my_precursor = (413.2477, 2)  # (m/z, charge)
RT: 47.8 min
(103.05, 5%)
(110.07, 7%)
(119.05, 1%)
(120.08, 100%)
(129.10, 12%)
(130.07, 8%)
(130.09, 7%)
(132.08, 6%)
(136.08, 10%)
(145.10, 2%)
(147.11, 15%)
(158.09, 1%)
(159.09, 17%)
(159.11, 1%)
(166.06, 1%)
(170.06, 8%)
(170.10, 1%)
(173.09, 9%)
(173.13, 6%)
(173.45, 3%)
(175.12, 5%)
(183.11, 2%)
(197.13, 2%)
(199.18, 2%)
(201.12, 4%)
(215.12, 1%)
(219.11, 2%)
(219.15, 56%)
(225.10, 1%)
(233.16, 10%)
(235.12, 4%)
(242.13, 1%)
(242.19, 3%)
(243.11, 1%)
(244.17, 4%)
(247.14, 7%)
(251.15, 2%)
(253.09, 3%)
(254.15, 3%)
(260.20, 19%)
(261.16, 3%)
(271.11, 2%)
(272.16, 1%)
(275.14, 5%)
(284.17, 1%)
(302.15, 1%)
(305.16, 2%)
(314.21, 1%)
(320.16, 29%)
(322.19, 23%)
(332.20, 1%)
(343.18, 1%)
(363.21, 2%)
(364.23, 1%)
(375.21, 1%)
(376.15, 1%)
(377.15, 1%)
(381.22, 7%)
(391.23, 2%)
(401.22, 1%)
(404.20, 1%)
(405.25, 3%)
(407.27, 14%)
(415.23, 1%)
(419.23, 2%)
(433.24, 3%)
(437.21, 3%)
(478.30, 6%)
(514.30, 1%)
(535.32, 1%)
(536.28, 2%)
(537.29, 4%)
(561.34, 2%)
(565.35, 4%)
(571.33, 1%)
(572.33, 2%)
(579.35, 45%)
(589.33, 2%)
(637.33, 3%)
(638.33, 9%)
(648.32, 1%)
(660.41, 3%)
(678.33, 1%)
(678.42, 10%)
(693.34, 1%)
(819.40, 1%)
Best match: FVTAFLK 99%
Formula: C42H64N8O9
Theoretical neutral mass: 824.4796 Da
Error: +1.5 ppm
Matched intensity: 67%
From protein: Uncharacterized protein (SMUL_0216, A0AA86DX23)
Protein positions: 6-12
Neutral mass: 824.481 Da
Marked peaks: immonium F = 120.08, y_1-H2O = 129.10, y_1-NH3 = 130.09, int TA-CO = 145.10, y_1 = 147.11, int TA = 173.09, int VT-CO = 173.13, int VT-H2O = 183.11, int VT = 201.12, int AF = 219.11, a_2 = 219.15, int FL-CO = 233.16, y_2-H2O = 242.19, b_2 = 247.14, int VTA-H2O = 254.15, y_2 = 260.20, int FL = 261.16, int VTA = 272.16, int TAF-H2O = 302.15, int TAF = 320.16, int AFL = 332.20, a_4 = 391.23, b_4-H2O = 401.22, y_3 = 407.27, b_4 = 419.23, int TAFL = 433.24, y_4 = 478.30, y_5-H2O = 561.34, y_5 = 579.35, y_6-H2O = 660.41, y_6 = 678.42

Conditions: Species in the dataset: Sulfurospirillum multivorans and Sulfurospirillum cavolei NBRC 109482. Experimental condition: material: cells; extract: crude extract, short SDS gel cleanup. Proteolysis: trypsin. The peptide ions were fragmented by HCD; the mass spectrometer was Orbitrap Fusion.